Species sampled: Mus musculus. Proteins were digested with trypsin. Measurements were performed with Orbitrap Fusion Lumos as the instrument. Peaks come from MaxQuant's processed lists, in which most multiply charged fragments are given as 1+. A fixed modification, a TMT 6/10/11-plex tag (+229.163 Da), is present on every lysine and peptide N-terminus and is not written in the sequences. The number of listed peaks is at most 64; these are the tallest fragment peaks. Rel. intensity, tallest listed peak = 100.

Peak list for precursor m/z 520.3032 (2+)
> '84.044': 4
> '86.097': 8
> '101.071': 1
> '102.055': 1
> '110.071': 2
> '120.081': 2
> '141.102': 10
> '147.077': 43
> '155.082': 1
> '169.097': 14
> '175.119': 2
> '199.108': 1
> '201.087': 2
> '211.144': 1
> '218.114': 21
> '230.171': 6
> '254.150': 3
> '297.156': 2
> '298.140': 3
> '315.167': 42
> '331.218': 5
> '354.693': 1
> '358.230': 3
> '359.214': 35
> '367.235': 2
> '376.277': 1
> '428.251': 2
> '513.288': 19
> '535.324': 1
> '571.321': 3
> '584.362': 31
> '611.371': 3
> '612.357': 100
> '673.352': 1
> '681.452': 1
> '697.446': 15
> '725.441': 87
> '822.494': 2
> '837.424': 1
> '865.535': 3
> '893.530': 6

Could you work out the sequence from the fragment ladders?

The precursor sits at m/z 520.3032 with charge 2+, so the neutral mass is 1038.592 Da.

The y-ion series, read from the C-terminus, with a start of 19.018 (water plus a proton):
y1 147.077: +128.059 = Q
y2 218.114: +71.037 = A
y3 315.167: +97.053 = P
y4 428.251: +113.084 = L/I
The whole peptide (MH+) lies 611.35 above the last y ion, matching an open gap

b ladder (N-terminus first), start = proton (1.007):
b1 359.214: +358.207 = E with the terminal +229.16
b3 513.288: +154.074 = maybe G + P; order not shown
b4 612.357: +99.069 = V
b5 725.441: +113.084 = L/I
b6 822.494: +97.053 = P
b7 893.530: +71.036 = A
Interval from the last b ion to the full peptide (MH+ less H2O): 128.06 = Q

Together the steps give E(154.074 Da)VLPAQ, with each open stretch written as its mass. Any L could be I.

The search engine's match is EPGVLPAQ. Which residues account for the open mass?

Gap 154.074 -> PG (154.074)
Peptide mass: 1038.591 Da (calculated).

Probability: 0.98
Assigned peaks:
immonium E-H2O: 84.044
immonium L/I: 86.097
immonium Q: 101.071
immonium E: 102.055
internal-PA-CO: 141.102
y1: 147.077
internal-PG: 155.082
internal-PA: 169.097
y2-NH3: 201.087
internal-LP: 211.144
y2: 218.114
intact tag: 230.171
internal-PGV: 254.150
y3-H2O: 297.156
y3-NH3: 298.140
y3: 315.167
a1: 331.218
b1: 359.214
internal-PGVL: 367.235
y4: 428.251
b3: 513.288
internal-PGVLPA: 535.324
a4: 584.362
b4: 612.357
a5: 697.446
b5: 725.441
b6: 822.494
a7: 865.535
b7: 893.530